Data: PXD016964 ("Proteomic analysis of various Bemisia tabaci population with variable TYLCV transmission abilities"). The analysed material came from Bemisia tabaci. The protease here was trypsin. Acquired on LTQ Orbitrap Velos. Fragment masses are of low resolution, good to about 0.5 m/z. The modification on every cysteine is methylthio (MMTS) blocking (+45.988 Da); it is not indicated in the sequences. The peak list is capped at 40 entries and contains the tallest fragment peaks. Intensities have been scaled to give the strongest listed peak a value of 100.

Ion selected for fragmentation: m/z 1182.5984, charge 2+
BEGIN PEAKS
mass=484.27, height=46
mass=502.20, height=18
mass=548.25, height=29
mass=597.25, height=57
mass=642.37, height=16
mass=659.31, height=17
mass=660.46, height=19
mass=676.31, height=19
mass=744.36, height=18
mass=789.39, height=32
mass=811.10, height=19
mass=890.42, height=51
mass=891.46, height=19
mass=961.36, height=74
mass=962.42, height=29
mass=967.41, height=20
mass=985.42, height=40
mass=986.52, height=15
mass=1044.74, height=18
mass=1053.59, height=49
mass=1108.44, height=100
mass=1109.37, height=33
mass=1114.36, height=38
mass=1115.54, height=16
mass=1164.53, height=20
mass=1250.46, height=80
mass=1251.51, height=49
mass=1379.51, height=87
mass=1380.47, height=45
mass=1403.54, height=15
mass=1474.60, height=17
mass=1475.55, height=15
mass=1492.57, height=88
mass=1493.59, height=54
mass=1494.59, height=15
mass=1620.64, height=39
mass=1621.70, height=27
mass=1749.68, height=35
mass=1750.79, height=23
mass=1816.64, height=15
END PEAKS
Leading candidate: (+42.01)-TDAATLEKLEAAFATLQGQESK
Reliability: 99%
Other possibilities: none in contention
Modified residues: acetylation on the N-terminus; Molecular formula: C102H166N26O38; Theoretical neutral mass: 2363.1856 Da; Precursor error: -1.4 ppm; Share of listed intensity explained: 90%; Cleavages seen: 13 of 21; Observed mass: 2363.182 Da; Residues whose order the peaks leave open: T1-D2, A3-T5, G18-K22
Explained peaks: 502.20 -> b5; 548.25 -> y5; 597.25 -> b6-H2O; 659.31 -> y6-NH3; 676.31 -> y6; 744.36 -> b7; 789.39 -> y7; 811.10 -> y15^2; 890.42 -> y8; 891.46 -> y8 isotope; 961.36 -> y9; 962.42 -> y9 isotope; 967.41 -> b9-H2O; 985.42 -> b9; 986.52 -> b9 isotope; 1053.59 -> y20^2; 1108.44 -> y10; 1109.37 -> y10 isotope; 1114.36 -> b10; 1115.54 -> b10 isotope; 1250.46 -> y12; 1251.51 -> y12 isotope; 1379.51 -> y13; 1380.47 -> y13 isotope; 1403.54 -> b13; 1474.60 -> b14; 1475.55 -> b14 isotope; 1492.57 -> y14; 1493.59 -> y14 isotope; 1620.64 -> y15; 1621.70 -> y15 isotope; 1749.68 -> y16; 1750.79 -> y16 isotope; 1816.64 -> b17